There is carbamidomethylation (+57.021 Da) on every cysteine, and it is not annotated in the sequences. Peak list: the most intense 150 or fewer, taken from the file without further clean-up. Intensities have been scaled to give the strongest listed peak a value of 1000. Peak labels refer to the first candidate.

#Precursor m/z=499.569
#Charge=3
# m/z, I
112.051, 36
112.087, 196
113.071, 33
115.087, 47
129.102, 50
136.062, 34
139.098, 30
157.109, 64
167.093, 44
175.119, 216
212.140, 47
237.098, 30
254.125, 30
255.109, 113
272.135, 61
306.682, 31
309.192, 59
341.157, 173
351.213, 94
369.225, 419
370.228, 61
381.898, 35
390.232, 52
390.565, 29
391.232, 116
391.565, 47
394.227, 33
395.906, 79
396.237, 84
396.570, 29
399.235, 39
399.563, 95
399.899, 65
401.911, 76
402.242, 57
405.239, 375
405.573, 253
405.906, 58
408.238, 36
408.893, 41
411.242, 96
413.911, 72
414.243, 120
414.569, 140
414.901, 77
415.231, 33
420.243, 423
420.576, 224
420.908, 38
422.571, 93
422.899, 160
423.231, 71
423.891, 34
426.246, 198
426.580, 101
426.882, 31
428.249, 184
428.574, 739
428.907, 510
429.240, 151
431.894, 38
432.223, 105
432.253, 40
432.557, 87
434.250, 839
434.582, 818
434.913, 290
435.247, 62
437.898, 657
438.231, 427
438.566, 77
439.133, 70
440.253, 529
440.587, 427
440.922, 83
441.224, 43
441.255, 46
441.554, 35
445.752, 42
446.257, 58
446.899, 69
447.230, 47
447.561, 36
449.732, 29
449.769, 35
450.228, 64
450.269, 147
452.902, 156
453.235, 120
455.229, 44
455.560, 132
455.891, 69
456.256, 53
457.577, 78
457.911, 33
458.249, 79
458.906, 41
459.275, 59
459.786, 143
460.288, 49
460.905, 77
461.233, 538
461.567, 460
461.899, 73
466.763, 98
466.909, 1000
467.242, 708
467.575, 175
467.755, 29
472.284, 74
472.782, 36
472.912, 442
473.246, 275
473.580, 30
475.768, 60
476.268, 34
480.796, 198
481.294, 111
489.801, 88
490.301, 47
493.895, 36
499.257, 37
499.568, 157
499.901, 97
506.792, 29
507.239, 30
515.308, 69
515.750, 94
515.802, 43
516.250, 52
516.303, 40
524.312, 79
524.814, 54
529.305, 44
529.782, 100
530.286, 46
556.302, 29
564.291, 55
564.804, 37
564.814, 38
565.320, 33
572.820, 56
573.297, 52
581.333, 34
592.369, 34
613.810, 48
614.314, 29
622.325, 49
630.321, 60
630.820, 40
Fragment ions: 175.119 y1, 369.225 y3, 529.782 y8++, 272.135 b2, 439.133 b3, 157.109 y1-H2O, 351.213 y3-H2O, 480.796 y8-H3PO4++, 254.125 b2-H2O, 255.109 b2-NH3, 341.157 b3-H3PO4, 432.253 b7-H3PO4++, 515.750 b8-H3PO4++, 466.909 precursor-H3PO4+++, 493.895 precursor-NH3+++, 499.568 precursor+++, 112.087 immonium R-NH3, 370.228 y3 isotope, 467.242 precursor-H3PO4+++ isotope, 467.575 precursor-H3PO4+++ 2nd isotope, 481.294 y8-H3PO4++ isotope, 499.901 precursor+++ isotope, 516.250 b8-H3PO4++ isotope, 530.286 y8++ isotope
Sequences that fit:
1) DRS[Phospho]PLRRS[Phospho]PPR: 0.99
Elemental formula: C55H99N23O22P2
Calculated monoisotopic mass: 1495.6810 Da
Cleavages seen: 4 of 10
From protein: RNA-binding protein 14 (RBM14, Q96PK6)
Species: Homo sapiens
Measured neutral mass: 1495.685 Da

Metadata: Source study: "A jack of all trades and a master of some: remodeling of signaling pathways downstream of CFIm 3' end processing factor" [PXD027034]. Sample organism: Homo sapiens. Mass spectrometer used: Q Exactive HF.